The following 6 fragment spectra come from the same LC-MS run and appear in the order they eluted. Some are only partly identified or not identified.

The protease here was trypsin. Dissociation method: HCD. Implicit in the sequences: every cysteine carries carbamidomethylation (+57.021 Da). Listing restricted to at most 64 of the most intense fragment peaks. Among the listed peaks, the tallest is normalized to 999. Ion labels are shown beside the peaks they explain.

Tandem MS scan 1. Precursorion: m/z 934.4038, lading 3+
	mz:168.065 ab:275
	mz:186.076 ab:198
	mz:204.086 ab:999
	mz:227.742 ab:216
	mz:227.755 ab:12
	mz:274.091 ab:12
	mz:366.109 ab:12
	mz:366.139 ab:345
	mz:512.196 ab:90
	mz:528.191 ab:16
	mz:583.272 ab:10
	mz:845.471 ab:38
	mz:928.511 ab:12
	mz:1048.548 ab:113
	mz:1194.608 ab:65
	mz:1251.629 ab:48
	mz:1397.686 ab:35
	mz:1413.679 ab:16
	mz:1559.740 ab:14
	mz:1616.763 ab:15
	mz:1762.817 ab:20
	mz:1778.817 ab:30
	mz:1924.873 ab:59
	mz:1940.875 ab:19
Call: no reliable match

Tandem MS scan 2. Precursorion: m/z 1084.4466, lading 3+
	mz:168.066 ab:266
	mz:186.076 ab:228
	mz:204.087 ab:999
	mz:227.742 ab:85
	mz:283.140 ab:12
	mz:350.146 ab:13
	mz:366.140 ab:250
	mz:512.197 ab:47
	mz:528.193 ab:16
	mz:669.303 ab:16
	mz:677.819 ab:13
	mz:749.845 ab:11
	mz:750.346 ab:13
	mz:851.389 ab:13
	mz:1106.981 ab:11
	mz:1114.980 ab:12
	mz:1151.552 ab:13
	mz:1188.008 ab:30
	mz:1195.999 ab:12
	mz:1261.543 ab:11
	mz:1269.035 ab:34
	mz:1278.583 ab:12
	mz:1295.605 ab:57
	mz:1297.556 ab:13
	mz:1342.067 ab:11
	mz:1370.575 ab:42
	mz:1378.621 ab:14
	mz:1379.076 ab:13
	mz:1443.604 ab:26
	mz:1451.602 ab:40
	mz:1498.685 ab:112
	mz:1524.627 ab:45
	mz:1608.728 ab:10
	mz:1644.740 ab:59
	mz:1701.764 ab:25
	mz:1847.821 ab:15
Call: unknown

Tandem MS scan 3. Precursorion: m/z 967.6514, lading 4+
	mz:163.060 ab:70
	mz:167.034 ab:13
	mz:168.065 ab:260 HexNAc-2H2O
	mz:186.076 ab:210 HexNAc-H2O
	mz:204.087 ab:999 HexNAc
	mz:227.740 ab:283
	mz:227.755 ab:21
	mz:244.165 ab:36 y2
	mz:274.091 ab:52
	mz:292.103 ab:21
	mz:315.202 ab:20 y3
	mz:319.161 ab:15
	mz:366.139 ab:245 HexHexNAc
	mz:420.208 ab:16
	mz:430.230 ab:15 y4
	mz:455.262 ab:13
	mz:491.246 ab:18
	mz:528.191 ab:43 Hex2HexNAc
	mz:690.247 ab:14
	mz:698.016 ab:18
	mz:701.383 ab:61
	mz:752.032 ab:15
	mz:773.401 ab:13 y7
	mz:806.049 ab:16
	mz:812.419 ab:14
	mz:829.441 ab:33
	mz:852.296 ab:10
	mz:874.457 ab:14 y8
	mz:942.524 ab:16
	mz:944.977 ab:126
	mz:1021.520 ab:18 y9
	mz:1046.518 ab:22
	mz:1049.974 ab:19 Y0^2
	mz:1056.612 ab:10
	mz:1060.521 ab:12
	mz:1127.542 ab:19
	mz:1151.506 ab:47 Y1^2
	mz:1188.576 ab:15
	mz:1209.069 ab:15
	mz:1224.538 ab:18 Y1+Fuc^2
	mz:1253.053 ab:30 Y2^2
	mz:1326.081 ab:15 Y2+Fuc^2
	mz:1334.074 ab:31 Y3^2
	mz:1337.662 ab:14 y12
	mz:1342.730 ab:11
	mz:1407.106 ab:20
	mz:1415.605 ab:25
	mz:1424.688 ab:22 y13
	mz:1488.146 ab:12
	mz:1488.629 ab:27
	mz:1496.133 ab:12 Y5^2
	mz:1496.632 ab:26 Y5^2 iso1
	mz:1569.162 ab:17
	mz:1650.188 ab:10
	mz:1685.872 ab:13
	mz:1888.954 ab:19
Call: GTNESDASSTQFTTEIDAPK, glycosylated (about 1769 Da of glycan, composition uncertain), 90%

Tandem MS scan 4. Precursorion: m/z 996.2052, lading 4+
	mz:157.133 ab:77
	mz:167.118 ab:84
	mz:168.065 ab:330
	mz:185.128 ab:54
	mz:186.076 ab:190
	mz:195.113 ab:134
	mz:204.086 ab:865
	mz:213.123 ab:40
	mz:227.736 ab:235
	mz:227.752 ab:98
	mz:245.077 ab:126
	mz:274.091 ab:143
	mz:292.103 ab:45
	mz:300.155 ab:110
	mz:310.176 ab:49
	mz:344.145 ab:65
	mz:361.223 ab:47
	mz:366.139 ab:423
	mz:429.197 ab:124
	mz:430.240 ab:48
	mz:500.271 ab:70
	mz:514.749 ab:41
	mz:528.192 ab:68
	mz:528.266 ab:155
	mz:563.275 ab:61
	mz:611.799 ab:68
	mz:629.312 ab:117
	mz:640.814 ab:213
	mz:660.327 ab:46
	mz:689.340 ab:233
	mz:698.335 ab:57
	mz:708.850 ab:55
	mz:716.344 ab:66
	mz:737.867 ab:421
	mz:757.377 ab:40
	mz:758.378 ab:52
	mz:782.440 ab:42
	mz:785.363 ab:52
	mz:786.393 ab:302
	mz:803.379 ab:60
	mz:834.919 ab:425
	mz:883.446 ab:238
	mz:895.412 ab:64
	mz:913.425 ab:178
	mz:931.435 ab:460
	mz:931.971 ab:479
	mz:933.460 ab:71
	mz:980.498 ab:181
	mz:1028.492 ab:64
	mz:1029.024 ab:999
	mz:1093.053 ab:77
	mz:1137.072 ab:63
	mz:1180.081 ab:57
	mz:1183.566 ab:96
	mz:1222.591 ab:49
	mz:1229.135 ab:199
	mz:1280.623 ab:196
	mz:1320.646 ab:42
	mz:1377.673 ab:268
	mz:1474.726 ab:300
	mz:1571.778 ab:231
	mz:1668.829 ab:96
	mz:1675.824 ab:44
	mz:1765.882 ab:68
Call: unknown

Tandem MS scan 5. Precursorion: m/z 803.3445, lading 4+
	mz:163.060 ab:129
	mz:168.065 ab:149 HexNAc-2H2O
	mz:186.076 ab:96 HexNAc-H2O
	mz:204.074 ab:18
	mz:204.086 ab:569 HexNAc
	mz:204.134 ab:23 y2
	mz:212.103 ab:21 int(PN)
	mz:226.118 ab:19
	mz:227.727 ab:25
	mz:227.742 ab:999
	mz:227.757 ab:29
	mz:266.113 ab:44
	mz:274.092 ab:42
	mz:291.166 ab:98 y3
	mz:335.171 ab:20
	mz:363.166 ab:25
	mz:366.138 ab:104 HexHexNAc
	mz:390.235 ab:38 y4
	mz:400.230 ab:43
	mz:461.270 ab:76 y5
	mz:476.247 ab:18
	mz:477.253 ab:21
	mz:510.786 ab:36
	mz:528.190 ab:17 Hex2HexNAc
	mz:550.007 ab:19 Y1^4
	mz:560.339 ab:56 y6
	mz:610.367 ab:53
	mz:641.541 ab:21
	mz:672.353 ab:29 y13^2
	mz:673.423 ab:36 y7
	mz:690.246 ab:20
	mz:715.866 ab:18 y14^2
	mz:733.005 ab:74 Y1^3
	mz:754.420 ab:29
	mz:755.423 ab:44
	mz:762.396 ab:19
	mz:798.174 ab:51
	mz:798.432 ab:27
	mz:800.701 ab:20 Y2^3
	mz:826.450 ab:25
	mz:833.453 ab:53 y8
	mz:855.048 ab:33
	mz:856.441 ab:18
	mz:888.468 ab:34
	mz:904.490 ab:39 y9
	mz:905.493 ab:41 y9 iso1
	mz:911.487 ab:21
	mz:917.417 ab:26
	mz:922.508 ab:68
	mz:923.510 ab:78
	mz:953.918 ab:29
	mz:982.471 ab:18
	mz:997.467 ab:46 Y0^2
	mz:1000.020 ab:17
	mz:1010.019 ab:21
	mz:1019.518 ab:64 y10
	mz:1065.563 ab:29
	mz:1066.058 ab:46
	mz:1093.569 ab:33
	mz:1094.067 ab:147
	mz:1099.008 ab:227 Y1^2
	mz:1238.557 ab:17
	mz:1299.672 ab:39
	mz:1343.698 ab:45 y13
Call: TN(+1216.42)STCSPNLDACLVAVSGK, 90%
Precursor mass error: +0.5 ppm
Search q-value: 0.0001

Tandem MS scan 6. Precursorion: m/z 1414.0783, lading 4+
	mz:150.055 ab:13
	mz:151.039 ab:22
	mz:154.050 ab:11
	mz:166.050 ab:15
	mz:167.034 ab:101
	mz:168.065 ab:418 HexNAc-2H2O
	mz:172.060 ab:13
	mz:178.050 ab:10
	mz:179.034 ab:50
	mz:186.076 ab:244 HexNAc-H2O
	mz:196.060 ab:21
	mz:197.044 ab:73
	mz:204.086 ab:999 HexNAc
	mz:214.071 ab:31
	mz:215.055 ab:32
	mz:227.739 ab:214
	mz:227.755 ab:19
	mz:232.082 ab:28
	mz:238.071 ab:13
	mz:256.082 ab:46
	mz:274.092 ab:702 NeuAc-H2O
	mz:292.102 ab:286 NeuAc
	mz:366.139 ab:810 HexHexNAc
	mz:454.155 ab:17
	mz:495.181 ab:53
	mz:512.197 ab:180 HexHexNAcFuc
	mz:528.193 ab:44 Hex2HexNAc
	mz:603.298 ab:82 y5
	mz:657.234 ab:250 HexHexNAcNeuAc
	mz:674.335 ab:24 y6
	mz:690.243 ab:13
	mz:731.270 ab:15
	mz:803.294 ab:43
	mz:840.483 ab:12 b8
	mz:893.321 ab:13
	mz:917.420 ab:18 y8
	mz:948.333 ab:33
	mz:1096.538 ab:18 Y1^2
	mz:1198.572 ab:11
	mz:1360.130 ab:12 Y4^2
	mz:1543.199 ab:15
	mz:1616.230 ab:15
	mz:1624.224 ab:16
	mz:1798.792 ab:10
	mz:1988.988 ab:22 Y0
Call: AVISLLN(+3663.29)ETMNEAPEETK picked at isotope +1, 90%
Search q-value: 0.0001